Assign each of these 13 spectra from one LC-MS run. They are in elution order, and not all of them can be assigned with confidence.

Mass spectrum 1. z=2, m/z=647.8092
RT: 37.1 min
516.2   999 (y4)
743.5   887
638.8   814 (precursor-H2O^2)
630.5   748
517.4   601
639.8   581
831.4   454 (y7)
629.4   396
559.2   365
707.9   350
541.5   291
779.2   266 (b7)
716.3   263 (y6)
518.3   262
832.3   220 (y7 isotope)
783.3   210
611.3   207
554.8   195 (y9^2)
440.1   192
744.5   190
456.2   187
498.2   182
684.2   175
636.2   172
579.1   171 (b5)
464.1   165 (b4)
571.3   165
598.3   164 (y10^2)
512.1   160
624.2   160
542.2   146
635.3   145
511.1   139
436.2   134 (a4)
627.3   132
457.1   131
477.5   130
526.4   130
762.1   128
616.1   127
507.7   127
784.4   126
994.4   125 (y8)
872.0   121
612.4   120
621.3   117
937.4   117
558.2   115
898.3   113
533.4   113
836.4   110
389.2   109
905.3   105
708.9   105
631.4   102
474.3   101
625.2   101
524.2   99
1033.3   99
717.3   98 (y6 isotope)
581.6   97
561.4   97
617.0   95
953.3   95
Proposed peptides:
#1 VSNYDAEPMLR (confidence 85%)
#2 something unlisted (confidence 15%)
Theoretical neutral mass: 1293.6023 Da
Precursor error: +1.2 ppm

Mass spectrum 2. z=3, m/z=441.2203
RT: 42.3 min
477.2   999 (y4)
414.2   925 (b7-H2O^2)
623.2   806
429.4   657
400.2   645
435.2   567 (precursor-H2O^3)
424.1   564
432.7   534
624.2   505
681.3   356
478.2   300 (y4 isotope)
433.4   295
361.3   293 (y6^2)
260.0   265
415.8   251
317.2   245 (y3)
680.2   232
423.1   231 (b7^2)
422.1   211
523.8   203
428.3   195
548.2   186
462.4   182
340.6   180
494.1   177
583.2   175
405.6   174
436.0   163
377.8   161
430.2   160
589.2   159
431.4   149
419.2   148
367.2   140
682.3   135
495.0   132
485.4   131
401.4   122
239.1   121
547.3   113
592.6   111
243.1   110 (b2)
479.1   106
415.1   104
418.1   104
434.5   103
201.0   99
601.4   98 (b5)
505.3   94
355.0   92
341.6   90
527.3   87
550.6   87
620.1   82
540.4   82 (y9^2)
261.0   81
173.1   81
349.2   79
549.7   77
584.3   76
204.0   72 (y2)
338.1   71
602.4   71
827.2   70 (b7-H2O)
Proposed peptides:
#1 EIKDDPFC(cam)LGK (confidence 85%)
#2 something unlisted (confidence 15%)
Theoretical neutral mass: 1320.6384 Da
Precursor error: +0.5 ppm

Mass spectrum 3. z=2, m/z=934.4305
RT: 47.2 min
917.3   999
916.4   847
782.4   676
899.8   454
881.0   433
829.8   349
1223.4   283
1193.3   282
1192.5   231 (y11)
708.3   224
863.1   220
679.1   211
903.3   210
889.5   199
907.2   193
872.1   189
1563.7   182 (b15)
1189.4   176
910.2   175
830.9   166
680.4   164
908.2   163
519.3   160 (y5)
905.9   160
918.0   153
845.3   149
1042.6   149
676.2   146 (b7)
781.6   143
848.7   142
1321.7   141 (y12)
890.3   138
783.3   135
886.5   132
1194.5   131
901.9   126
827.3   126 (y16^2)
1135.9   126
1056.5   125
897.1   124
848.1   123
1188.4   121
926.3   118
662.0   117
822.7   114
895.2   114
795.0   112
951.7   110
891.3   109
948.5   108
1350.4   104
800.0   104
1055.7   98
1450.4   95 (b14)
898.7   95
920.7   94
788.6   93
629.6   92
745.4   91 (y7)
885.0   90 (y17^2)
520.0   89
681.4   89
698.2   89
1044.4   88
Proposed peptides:
#1 VDSSSAEGDDC(cam)LITISAK (confidence 90%)
Theoretical neutral mass: 1866.8517 Da
Precursor error: -2.8 ppm

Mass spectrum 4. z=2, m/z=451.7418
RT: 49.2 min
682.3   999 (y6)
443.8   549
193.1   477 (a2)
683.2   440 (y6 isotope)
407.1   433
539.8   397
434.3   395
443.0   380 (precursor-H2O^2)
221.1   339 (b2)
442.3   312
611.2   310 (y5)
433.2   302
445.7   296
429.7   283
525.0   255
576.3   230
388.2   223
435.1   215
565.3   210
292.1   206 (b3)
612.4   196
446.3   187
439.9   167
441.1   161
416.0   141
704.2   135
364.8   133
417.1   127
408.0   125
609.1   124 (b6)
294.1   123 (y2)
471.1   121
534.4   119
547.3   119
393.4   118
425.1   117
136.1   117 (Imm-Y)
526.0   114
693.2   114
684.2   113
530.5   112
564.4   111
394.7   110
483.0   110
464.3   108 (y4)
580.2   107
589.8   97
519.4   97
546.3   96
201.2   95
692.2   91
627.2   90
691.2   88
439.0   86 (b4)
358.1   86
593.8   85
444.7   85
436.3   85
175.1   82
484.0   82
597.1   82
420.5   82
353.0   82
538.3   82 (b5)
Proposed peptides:
#1 GYAFVAFK (confidence 65%)
#2 something unlisted (confidence 35%)

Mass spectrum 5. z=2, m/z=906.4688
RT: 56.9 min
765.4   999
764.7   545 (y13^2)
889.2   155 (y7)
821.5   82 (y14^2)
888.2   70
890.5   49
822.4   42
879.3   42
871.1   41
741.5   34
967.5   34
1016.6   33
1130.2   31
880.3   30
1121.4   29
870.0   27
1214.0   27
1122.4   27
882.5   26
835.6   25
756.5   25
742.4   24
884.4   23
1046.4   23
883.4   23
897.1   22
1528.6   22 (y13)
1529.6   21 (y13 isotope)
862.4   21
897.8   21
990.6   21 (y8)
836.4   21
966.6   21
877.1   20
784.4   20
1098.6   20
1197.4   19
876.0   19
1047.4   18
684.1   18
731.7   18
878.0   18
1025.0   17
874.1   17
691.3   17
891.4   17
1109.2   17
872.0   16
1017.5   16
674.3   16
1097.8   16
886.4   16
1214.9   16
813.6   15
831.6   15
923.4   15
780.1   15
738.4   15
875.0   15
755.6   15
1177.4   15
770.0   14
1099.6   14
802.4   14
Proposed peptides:
#1 GLLPPNVMTSEQQIER (confidence 85%)
#2 something unlisted (confidence 15%)
Theoretical neutral mass: 1810.9247 Da
Precursor error: -0.9 ppm

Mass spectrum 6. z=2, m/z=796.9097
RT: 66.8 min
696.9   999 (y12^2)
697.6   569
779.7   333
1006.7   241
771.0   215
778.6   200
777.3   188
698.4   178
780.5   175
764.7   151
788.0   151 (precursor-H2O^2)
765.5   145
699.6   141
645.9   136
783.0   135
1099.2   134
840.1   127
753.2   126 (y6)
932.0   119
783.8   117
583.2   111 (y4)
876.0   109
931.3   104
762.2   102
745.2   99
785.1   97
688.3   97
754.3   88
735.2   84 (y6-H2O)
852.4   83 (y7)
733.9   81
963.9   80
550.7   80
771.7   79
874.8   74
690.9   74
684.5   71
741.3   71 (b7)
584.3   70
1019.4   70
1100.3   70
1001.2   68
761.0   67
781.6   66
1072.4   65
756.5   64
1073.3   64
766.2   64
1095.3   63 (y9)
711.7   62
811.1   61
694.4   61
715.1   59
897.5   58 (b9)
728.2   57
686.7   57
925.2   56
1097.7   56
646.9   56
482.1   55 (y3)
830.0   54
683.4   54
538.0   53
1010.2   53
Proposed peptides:
#1 SLPSLNEVGLTC(cam)FR (confidence 65%)
#2 something unlisted (confidence 35%)

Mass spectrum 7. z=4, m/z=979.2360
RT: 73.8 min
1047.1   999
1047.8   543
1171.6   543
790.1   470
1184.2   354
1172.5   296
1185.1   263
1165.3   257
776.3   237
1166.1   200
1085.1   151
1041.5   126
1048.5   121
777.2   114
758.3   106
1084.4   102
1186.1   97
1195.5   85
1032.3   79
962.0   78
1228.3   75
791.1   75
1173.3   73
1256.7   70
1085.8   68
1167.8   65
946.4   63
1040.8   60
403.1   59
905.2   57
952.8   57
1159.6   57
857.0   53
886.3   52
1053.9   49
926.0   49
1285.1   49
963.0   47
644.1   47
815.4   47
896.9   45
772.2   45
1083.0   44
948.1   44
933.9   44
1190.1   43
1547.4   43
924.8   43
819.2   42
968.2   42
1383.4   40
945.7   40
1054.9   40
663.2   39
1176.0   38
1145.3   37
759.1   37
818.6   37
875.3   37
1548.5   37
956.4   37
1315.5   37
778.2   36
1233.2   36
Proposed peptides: unknown

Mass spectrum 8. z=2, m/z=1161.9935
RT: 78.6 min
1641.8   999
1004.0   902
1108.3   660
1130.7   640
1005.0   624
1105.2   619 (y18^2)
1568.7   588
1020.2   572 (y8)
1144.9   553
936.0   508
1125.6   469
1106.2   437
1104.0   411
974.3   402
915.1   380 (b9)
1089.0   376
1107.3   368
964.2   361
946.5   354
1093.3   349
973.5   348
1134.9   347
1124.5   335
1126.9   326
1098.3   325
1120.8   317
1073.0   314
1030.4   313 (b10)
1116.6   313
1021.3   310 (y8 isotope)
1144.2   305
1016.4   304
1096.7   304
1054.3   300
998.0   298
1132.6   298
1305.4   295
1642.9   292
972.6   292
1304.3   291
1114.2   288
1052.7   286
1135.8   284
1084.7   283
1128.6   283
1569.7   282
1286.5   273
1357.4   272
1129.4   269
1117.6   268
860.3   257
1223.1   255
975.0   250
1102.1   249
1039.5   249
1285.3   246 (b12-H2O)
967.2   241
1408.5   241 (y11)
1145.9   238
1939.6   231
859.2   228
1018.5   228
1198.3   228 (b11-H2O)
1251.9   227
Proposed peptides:
#1 GGDTIWGDLDWSPEEDYDPR (confidence 65%)
#2 something unlisted (confidence 35%)

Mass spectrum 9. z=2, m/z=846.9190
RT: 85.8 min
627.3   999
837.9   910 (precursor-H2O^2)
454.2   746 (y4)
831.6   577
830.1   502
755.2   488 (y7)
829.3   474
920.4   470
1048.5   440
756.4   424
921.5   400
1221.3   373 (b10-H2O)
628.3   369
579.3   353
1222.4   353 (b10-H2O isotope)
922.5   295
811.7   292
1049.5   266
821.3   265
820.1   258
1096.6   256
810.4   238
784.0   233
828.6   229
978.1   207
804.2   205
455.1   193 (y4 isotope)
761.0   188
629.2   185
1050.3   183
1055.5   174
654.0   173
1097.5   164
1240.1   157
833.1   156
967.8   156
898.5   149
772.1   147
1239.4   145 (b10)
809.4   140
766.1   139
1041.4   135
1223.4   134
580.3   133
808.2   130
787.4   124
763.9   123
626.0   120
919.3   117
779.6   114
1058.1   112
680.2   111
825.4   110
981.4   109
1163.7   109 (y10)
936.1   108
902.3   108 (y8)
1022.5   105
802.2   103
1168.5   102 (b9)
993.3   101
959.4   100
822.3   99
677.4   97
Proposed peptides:
#1 (ac)-MEVQNFFETAPPLK (confidence 85%)
#2 something unlisted (confidence 15%)
Theoretical neutral mass: 1691.8229 Da
Precursor error: +0.3 ppm

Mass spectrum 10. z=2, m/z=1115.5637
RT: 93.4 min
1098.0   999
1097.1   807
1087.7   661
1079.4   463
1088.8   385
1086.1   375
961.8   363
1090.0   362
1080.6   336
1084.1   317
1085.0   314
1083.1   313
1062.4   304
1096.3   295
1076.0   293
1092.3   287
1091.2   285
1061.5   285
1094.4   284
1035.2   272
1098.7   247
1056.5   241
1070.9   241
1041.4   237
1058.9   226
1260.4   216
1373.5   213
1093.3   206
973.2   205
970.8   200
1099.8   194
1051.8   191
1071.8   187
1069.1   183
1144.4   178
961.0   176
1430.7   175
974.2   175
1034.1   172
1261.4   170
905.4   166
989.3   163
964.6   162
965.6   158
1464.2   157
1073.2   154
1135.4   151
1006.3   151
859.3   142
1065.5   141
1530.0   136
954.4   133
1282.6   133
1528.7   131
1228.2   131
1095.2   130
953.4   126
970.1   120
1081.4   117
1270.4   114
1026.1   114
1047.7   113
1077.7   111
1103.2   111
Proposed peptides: unknown

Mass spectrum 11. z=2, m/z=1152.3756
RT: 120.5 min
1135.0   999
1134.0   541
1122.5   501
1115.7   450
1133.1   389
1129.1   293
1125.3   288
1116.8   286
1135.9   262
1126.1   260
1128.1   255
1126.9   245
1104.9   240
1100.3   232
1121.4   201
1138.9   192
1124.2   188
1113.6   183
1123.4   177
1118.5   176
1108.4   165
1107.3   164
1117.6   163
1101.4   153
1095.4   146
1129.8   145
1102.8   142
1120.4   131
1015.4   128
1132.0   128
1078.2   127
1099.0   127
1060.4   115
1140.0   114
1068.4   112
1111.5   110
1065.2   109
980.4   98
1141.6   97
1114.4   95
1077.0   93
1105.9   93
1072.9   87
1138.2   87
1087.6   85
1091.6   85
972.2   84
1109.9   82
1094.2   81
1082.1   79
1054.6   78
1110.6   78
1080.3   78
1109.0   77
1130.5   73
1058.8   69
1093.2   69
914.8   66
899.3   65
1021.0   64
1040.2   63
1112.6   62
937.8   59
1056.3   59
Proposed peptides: none found

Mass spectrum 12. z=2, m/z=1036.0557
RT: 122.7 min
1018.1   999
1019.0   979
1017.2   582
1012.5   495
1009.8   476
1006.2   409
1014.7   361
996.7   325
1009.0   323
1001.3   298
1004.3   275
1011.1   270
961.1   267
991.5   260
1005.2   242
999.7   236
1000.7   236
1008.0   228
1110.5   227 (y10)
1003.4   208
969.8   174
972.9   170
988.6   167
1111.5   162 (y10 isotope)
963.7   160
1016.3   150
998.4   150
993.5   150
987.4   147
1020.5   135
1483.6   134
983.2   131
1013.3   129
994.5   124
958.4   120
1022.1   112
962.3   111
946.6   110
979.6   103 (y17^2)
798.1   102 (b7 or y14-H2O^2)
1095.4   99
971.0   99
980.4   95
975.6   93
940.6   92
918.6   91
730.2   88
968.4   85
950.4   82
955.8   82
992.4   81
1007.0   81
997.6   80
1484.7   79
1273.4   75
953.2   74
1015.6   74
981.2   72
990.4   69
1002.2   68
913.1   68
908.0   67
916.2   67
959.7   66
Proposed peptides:
#1 (ac)-AMVDEPLYPIAVLIDELK (confidence 25%)
#2 something unlisted (confidence 75%)

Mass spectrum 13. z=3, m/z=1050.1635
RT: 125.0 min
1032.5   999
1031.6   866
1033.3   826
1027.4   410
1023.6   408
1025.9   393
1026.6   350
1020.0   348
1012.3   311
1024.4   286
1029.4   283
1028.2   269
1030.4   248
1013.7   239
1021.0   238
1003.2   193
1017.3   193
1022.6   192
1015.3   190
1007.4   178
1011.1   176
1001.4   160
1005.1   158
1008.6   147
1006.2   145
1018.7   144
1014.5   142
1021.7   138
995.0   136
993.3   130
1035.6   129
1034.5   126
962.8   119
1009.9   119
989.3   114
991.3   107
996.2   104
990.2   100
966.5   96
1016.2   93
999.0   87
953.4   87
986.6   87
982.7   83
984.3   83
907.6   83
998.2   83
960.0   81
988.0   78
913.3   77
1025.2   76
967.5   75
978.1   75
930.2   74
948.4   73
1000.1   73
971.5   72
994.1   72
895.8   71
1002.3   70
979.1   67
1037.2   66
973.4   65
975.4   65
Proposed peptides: none found

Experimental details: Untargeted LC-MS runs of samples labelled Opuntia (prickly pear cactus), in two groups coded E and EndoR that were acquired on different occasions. Proteins were subjected to digestion with trypsin. Peptides were fragmented with CID. Fragment tolerance: 0.5 m/z.